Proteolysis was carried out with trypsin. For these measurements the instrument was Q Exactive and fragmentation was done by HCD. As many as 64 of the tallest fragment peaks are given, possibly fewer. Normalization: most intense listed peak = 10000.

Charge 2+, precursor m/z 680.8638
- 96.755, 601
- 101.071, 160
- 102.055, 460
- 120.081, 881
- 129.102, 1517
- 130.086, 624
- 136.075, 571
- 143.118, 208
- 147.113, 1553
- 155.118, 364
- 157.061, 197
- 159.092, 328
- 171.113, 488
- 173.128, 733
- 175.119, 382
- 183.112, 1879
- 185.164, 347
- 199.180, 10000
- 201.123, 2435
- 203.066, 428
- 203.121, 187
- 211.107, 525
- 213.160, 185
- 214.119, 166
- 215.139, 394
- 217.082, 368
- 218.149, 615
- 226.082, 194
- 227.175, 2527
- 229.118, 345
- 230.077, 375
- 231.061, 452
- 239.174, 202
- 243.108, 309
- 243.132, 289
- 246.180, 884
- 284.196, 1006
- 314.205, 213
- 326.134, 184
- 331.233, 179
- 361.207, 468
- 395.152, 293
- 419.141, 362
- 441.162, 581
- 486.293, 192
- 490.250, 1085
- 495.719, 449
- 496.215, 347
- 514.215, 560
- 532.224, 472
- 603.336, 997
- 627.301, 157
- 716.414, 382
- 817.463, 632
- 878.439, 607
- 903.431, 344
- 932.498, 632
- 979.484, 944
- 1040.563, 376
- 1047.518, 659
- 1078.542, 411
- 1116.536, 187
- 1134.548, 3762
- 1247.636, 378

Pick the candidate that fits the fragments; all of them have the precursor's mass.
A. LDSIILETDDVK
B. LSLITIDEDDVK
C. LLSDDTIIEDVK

Option C, LLSDDTIIEDVK.

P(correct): 99%
Ions assigned: immonium E 102.055; y1-H2O+ 129.102; y1-NH3+ 130.086; y1+ 147.113; LS-CO internal 173.128; LS-H2O internal 183.112; a2+ 199.180; LS internal 201.123; SD internal 203.066; TI internal 215.139; DT internal 217.082; b2+ 227.175; DD internal 231.061; IE internal 243.132; y2+ 246.180; b3+ 314.205; y3+ 361.207; SDDT internal 419.141; y4+ 490.250; y5+ 603.336; b6-H2O+ 627.301; y6+ 716.414; y7+ 817.463; y8+ 932.498; y9+ 1047.518; y10-H2O+ 1116.536; y10+ 1134.548; y11+ 1247.636